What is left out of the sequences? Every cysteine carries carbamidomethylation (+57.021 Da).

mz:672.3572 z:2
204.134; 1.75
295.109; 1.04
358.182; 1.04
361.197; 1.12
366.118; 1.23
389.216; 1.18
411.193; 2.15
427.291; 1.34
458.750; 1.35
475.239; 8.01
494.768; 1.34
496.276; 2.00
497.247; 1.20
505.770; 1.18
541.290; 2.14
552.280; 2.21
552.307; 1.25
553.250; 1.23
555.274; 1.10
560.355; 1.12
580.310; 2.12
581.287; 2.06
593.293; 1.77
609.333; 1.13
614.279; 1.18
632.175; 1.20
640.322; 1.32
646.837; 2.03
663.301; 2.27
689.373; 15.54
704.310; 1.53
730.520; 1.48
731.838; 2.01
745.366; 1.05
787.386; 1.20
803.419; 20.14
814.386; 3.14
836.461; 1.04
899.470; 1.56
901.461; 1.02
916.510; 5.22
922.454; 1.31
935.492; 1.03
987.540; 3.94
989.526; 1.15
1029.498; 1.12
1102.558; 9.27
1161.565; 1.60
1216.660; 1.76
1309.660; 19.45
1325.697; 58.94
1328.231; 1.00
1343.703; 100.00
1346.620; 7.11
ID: QLDALNK[+86.0368]NWR
Probability correct: 0.90
Could also be: none found
Precursor mass error: +0.4 ppm; Matched intensity: 55%; Cleavages seen: 7 of 9; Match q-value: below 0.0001; Source protein: Aldo-keto reductase family 1 member A1 (Akr1a1, Q9JII6); Organism: Mus musculus; Precursor neutral mass: 1342.700 Da; Residues the ladder does not order: Q1-L2, W9-R10
Peak annotations: 361.20 is y(2) | 411.19 is b(4)-NH3 | 458.75 is y(6)++ | 475.24 is y(3) | 541.29 is b(5) | 689.37 is y(4) | 803.42 is y(5) | 899.47 is y(6)-NH3 | 916.51 is y(6) | 987.54 is y(7) | 1102.56 is y(8) | 1343.70 is precursor

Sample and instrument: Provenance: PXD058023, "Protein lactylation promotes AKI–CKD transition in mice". The sample originates from Mus musculus. Recorded for this sample: material: kidney. Enzyme: trypsin. MS used: timsTOF Pro. Fragment m/z values are singly charged equivalents where a charge could be assigned, and as recorded otherwise.